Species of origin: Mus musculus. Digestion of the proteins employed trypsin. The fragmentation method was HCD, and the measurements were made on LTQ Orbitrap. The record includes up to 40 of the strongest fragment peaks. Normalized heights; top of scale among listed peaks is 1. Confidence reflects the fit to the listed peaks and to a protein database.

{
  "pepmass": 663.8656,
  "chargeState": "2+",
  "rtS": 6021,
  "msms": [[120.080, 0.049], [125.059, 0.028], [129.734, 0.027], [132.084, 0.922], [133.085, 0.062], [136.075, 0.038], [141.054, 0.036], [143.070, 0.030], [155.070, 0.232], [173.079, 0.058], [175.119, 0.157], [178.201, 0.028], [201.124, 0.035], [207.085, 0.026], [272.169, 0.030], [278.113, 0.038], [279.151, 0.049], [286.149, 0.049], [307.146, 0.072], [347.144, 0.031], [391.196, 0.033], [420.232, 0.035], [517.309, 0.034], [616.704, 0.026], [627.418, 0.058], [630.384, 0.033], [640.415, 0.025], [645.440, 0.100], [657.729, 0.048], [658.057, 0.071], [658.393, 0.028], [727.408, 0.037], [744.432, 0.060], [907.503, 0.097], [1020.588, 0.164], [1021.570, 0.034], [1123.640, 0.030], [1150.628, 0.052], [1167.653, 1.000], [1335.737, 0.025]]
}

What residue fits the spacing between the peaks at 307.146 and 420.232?
Delta = 113.086; match: leucine or isoleucine (L/I) (residue mass 113.084).

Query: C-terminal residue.
It is arginine (R).

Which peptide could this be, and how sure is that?
[Dimethyl]-MFLYNLTLQR, 0.90

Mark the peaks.
Imm-F (120.080), a1 (132.084), Imm-Y (136.075), y1 (175.119), int(YN) (278.113), a2 (279.151), y2-NH3 (286.149), b2 (307.146), int(LYN) (391.196), b3 (420.232), y4 (517.309), y5 (630.384), y6-NH3 (727.408), y6 (744.432), y7 (907.503), y8 (1020.588), y9-NH3 (1150.628), y9 (1167.653)

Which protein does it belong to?
Splicing factor 3B subunit 3 (Sf3b3, Q921M3), residues 1 to 10.

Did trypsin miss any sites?
None were missed.

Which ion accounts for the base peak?
That's y9 at m/z 1167.653, in other words the last 9 residues (FLYNLTLQR), charge 1+.